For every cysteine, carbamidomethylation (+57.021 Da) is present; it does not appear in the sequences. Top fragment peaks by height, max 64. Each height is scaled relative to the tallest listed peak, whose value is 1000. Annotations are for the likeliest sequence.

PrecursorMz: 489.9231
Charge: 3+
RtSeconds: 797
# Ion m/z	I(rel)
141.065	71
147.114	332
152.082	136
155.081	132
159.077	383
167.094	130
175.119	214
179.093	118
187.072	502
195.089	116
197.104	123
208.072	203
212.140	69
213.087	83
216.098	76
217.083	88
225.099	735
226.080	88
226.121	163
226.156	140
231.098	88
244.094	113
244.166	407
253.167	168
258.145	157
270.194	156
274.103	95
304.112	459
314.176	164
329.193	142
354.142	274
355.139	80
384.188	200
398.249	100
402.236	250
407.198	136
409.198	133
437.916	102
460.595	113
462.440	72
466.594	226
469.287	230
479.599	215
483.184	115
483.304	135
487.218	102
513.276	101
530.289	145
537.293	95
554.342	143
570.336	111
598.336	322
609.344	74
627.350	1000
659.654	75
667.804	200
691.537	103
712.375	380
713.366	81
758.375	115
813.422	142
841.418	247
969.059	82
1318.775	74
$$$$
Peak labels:
ion	m/z
y1+	147.114
y2-H2O+	226.156
y2+	244.166
b2-NH3+	253.167
b2+	270.194
y6++	314.176
int PQSA	384.188
b3+	398.249
y4+	402.236
b4+	469.287
y5-NH3+	513.276
y5+	530.289
a5+	570.336
b5+	598.336
y6-H2O+	609.344
y6+	627.350
b6+	712.375
a7+	813.422
b7+	841.418
Candidates:
1. LRQAENEPQSAPK	0.99
Modified residues: none
Formula: C61H102N20O22
Calculated monoisotopic mass: 1466.7478 Da
Bond coverage: 10 of 12
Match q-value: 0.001
Protein match: Secretogranin-2 (SCG2, P20616)
Position in protein: 117-129
Protein's organism: Bos taurus
Order taken from the database: L1-R2, S10-A11

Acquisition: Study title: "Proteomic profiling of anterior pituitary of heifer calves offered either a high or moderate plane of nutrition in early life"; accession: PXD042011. Taxon: Bos taurus. Recorded for this sample: material: anterior pituitary; time: 21 weeks of age. The protein sample was treated with trypsin for digestion. Precursors were fragmented using HCD; instrument: Q Exactive HF.